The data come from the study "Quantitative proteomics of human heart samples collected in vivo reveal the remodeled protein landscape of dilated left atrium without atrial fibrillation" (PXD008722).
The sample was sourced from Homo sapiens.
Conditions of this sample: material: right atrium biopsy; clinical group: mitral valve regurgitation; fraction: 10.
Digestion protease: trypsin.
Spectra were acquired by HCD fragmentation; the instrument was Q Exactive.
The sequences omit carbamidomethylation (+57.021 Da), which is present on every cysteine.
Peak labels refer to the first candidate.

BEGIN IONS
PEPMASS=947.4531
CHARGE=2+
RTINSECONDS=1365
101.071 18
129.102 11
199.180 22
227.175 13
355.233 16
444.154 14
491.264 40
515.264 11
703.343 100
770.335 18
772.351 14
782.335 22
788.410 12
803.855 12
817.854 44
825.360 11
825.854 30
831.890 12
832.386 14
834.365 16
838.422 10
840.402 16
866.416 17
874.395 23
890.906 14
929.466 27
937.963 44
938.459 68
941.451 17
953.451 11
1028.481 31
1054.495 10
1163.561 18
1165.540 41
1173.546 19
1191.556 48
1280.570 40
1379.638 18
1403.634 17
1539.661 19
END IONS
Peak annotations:
y4: 491.264
y6 +PD: 703.343
y7 +H: 840.402
y8 +T: 941.451
y9 +S: 1028.481
y10 +H: 1165.540
y11 +D: 1280.570
y12 +V: 1379.638
y13 +C: 1539.661
y13++: 770.335
y14++ +Q: 834.365
y15++ +L: 890.906
b2 +LL: 227.175
b3 +Q: 355.233
b4 +C: 515.264
b7 +VDH: 866.416
b8 +S: 953.451
b9 +T: 1054.495
b10 +H: 1191.556
b12 +PD: 1403.634
b13++ +C: 782.335
b14++ +A: 817.854
b15++ +L: 874.395
y1-H2O: 129.102
y14-H2O++: 825.360
y14-NH3++: 825.854
b10-H2O: 1173.546
a2: 199.180
a7: 838.422
a10: 1163.561
int PDCA: 444.154
imm Q: 101.071
Suggested sequence: LLQCVDHSTHPDCALK
Probability correct: 99%
Chemical formula: C79H128N24O26S2
Mass error: +2.3 ppm
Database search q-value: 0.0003
Species: Homo sapiens
Measured neutral mass: 1892.892 Da
Order not fixed by the main ion series: P11-D12